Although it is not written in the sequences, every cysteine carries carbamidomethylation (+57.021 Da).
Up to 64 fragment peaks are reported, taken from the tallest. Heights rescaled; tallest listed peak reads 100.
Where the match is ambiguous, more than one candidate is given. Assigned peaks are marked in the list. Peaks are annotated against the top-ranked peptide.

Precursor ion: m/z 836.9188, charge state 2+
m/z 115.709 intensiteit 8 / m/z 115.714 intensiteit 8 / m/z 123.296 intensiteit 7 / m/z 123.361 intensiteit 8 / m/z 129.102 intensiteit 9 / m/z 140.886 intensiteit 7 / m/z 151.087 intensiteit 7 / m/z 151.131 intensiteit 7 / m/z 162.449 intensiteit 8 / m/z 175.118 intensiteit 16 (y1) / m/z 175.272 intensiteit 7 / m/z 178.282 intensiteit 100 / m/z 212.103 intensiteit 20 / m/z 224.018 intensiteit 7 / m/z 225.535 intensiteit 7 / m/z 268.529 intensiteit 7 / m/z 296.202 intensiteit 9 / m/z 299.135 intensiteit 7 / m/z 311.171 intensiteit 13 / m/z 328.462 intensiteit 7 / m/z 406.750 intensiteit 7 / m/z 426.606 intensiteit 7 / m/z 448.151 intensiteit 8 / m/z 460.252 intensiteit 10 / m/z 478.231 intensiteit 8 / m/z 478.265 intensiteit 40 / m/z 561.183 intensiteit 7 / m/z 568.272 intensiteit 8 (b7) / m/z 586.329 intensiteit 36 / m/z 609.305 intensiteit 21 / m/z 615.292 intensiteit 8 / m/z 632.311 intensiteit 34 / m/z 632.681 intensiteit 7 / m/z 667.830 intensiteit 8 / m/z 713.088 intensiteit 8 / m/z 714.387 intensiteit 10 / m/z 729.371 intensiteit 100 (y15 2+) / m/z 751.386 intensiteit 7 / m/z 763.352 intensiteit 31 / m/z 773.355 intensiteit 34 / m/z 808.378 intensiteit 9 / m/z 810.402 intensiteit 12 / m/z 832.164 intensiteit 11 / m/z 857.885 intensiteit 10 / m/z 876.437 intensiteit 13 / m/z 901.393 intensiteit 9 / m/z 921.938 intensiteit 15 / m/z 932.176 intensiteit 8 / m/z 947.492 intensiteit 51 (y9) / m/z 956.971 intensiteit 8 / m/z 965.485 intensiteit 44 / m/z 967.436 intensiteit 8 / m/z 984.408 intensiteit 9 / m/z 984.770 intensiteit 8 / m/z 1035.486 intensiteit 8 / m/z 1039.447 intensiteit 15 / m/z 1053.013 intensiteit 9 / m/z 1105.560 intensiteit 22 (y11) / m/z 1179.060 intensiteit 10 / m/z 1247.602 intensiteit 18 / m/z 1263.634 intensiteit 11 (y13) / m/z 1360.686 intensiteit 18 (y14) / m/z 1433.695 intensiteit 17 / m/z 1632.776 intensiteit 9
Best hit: AGSPPSASAPAPVSSFSR
Posterior probability: 0.90
Calculated mass: 1671.8216 Da
Precursor error: +0.8 ppm
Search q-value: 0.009
Observed mass: 1671.823 Da
Order not shown by the fragments: A1-S3, S6-A7, S8-A9, P10-S17

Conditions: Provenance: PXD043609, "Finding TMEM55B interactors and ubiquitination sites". The sample under study is from Homo sapiens. Digest: trypsin. Peptides were fragmented with HCD and the spectra were recorded on Orbitrap Fusion Lumos.